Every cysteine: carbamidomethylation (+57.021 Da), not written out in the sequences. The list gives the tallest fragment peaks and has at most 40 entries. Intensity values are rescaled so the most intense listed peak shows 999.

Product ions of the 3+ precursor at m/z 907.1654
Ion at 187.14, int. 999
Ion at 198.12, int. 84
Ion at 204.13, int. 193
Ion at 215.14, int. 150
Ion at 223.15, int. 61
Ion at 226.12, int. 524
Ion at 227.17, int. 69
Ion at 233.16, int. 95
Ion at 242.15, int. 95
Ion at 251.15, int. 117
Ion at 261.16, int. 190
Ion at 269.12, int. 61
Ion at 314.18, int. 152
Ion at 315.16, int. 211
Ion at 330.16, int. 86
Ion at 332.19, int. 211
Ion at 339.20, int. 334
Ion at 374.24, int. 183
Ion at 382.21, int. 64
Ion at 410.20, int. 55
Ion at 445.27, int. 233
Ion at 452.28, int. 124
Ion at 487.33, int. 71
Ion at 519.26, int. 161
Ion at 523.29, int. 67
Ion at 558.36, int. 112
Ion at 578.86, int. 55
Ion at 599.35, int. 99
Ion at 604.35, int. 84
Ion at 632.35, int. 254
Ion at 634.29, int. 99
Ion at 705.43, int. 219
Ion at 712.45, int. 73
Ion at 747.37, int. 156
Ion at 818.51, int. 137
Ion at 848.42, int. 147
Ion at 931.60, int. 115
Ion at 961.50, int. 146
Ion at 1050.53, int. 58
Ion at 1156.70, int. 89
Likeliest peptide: TIDPNGLHLPSFSPSPQLIFIIQGK - 99%
Modified residues: none
Formula: C127H199N31O35
Theoretical neutral mass: 2718.4745 Da
Precursor mass error: -0.0 ppm
Backbone bonds with an ion: 12 of 24
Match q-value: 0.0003
Neutral mass: 2718.474 Da
Order taken from the database: T1-I2, P4-H8, P10-S15, P16-Q17, G24-K25
Peak labels:
Ion at 187.14, int. 999 [a2]
Ion at 198.12, int. 84 [internal PQ-CO]
Ion at 204.13, int. 193 [y2]
Ion at 215.14, int. 150 [b2]
Ion at 223.15, int. 61 [internal LH-CO]
Ion at 226.12, int. 524 [internal PQ]
Ion at 227.17, int. 69 [internal LI]
Ion at 233.16, int. 95 [internal IF-CO]
Ion at 242.15, int. 95 [internal QL]
Ion at 251.15, int. 117 [internal LH]
Ion at 261.16, int. 190 [internal IF]
Ion at 269.12, int. 61 [internal PNG]
Ion at 314.18, int. 152 [y3-H2O]
Ion at 315.16, int. 211 [y3-NH3]
Ion at 330.16, int. 86 [b3]
Ion at 332.19, int. 211 [y3]
Ion at 339.20, int. 334 [internal PQL]
Ion at 374.24, int. 183 [internal LIF]
Ion at 382.21, int. 64 [internal PNGL]
Ion at 410.20, int. 55 [internal PSPQ]
Ion at 445.27, int. 233 [y4]
Ion at 452.28, int. 124 [internal PQLI]
Ion at 487.33, int. 71 [internal LIFI]
Ion at 519.26, int. 161 [internal PNGLH]
Ion at 523.29, int. 67 [internal PSPQL]
Ion at 558.36, int. 112 [y5]
Ion at 578.86, int. 55 [y10²⁺]
Ion at 599.35, int. 99 [internal PQLIF]
Ion at 604.35, int. 84 [unknown]
Ion at 632.35, int. 254 [internal PNGLHL]
Ion at 634.29, int. 99 [unknown]
Ion at 705.43, int. 219 [y6]
Ion at 712.45, int. 73 [unknown]
Ion at 747.37, int. 156 [unknown]
Ion at 818.51, int. 137 [y7]
Ion at 848.42, int. 147 [b8]
Ion at 931.60, int. 115 [y8]
Ion at 961.50, int. 146 [b9]
Ion at 1050.53, int. 58 [unknown]
Ion at 1156.70, int. 89 [y10]

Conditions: The protease used was trypsin. MS/MS fragmentation: HCD.